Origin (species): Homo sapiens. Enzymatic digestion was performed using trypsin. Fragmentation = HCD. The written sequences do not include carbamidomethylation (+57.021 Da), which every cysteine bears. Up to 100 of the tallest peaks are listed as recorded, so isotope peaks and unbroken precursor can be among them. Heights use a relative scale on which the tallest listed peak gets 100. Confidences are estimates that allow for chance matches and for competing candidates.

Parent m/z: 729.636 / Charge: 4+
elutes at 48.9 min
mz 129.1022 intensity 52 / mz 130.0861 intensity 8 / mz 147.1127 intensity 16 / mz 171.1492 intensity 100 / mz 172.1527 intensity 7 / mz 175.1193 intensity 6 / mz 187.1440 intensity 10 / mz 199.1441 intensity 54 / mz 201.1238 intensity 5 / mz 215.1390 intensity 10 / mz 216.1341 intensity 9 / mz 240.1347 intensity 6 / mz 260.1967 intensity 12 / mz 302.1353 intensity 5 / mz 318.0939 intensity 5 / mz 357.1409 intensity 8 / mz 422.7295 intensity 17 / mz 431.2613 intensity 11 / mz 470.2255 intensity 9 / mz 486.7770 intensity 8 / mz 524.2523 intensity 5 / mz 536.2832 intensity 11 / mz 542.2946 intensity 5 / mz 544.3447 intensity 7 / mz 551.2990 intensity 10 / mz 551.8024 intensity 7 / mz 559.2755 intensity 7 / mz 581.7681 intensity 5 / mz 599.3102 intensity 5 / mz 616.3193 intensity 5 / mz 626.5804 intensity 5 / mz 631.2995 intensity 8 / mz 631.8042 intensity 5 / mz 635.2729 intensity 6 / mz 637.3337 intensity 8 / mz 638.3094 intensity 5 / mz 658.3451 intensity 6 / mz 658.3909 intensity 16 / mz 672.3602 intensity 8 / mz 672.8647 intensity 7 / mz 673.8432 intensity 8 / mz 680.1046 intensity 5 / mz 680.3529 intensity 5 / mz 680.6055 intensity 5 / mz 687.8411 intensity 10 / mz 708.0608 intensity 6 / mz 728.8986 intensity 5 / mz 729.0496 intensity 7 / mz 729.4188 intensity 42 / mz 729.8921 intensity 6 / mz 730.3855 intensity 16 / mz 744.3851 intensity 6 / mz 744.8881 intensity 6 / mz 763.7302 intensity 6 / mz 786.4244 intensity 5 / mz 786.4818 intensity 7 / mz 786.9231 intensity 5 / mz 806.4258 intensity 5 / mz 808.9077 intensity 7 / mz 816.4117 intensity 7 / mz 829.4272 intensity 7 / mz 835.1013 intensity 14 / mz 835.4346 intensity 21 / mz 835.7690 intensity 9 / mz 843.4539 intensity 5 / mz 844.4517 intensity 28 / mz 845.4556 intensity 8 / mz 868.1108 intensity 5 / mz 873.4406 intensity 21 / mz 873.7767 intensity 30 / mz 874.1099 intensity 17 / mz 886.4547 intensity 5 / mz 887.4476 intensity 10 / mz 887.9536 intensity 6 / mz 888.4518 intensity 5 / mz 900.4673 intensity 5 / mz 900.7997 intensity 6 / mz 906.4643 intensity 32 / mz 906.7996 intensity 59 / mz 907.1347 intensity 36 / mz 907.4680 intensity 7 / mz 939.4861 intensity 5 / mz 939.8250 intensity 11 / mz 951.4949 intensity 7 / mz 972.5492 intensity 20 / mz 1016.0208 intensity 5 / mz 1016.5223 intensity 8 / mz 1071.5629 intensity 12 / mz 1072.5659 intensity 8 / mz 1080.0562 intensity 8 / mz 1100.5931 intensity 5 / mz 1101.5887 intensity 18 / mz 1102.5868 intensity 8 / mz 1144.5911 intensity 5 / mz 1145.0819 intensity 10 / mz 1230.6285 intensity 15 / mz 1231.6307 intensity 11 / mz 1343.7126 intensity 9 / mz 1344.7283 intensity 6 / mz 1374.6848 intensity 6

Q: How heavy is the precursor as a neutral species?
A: Mass (neutral) 2914.515 Da, computed as (m/z − 1.00728) × 4.

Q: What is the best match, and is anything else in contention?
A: VVVDSKEKEKSDDILEEGEKNLGNIK - 99%

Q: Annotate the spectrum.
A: 147.1127: y(1); 260.1967: y(2); 431.2613: y(4); 216.1341: y(4)(2+); 544.3447: y(5); 658.3909: y(6); 786.4818: y(7); 972.5492: y(9); 486.7770: y(9)(2+); 1101.5887: y(10); 551.2990: y(10)(2+); 1230.6285: y(11); 1343.7126: y(12); 672.3602: y(12)(2+); 786.4244: y(14)(2+); 887.4476: y(16)(2+); 951.4949: y(17)(2+); 1016.0208: y(18)(2+); 1080.0562: y(19)(2+); 1144.5911: y(20)(2+); 835.1013: y(22)(3+); 873.4406: y(23)(3+); 906.4643: y(24)(3+); 680.1046: y(24)(4+); 939.4861: y(25)(3+); 199.1441: b(2); 843.4539: b(15)(2+); 129.1022: y(1)-18; 130.0861: y(1)-17; 542.2946: y(10)-18(2+); 1071.5629: y(19)-17(2+); 171.1492: a(2); 302.1353: internal VDS; 318.0939: internal SDD; 172.1527: a(2) M+1; 551.8024: y(10)(2+) M+1; 672.8647: y(12)(2+) M+1; 680.3529: y(24)(4+) M+1; 680.6055: y(24)(4+) M+2; 786.9231: y(14)(2+) M+1; 835.4346: y(22)(3+) M+1; 835.7690: y(22)(3+) M+2; 873.7767: y(23)(3+) M+1; 874.1099: y(23)(3+) M+2; 887.9536: y(16)(2+) M+1; 888.4518: y(16)(2+) M+2; 906.7996: y(24)(3+) M+1; 907.1347: y(24)(3+) M+2; 907.4680: y(24)(3+) M+3; 939.8250: y(25)(3+) M+1; 1016.5223: y(18)(2+) M+1; 1102.5868: y(10) M+1; 1231.6307: y(11) M+1